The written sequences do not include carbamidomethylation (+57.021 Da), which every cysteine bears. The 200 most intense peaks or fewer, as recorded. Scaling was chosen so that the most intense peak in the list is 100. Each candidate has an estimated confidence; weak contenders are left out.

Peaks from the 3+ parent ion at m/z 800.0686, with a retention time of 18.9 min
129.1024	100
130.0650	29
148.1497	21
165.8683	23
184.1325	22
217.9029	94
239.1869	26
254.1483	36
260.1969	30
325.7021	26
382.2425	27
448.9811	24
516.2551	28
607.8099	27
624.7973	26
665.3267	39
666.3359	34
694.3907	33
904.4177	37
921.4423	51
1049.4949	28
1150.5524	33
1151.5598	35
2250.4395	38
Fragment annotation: y(2) = 260.1969, y(5) = 665.3267, y(7) = 921.4423, y(8) = 1049.4949, y(9) = 1150.5524, b(3) = 254.1483, b(4) = 382.2425, b(8) = 694.3907, y(1)-H2O = 129.1024, y(7)-NH3 = 904.4177, y(5) M+1 = 666.3359, y(9) M+1 = 1151.5598
Hits:
- GPVKPTGGPGGGGTQTQQQM(diox)NQLK 0.35
Precursor neutral mass: 2397.184 Da

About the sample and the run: The material is from Homo sapiens. Protease used: trypsin. Fragmentation by HCD; spectra measured on Q Exactive.